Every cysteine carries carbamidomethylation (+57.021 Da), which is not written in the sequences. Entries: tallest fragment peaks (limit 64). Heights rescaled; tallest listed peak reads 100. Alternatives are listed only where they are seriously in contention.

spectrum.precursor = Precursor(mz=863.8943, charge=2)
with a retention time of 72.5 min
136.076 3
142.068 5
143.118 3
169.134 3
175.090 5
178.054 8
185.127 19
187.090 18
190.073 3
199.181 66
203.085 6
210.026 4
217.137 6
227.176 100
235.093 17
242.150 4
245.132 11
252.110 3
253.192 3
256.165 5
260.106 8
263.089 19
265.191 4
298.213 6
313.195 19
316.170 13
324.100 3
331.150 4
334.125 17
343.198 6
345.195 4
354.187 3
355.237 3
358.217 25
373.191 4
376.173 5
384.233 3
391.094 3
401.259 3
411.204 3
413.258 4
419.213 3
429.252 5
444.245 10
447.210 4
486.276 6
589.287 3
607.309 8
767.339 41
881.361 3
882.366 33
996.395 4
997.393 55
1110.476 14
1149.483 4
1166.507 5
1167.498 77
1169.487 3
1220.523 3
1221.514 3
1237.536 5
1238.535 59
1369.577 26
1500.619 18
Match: LLMMAGIDDCYTSAR(+10)
Est. probability: 0.99
PTMs: a heavy SILAC label on R15 | Backbone bonds with an ion: 13 of 14 | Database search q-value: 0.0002 | Organism: Homo sapiens | Observed mass: 1725.774 Da
Matched peaks: 227.176 -> b2, 1167.498 -> y10, 199.181 -> a2, 1238.535 -> y11, 997.393 -> y8, 767.339 -> y6, 882.366 -> y7, 1369.577 -> y12, 358.217 -> b3, 263.089 -> internal MM, 185.127 -> y1, 1500.619 -> y13, 235.093 -> internal MM-CO, 334.125 -> internal MMA, 1110.476 -> y9, 245.132 -> internal LM, 444.245 -> y4, 607.309 -> y5, 260.106 -> internal MAG, 203.085 -> internal MA, 343.198 -> y3, 217.137 -> internal LM-CO, 256.165 -> y2, 376.173 -> internal LMM, 175.090 -> internal MA-CO, 447.210 -> internal LMMA, 1149.483 -> y10-H2O, 373.191 -> internal MAGI, 242.150 -> internal AGI, 391.094 -> internal DDC, 1220.523 -> y11-H2O, 1221.514 -> y11-NH3, 324.100 -> internal CY, 136.076 -> imm. Y

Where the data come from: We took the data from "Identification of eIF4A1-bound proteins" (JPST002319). The sample under study is from Homo sapiens. Sample conditions: strain: HEK293; material: cells; extract: streptavidin pulldown; silac mix: light naive cells vs heavy SBP-tagged eIF4A1-expressing cells. The digesting enzyme was trypsin. Data were collected on Q Exactive.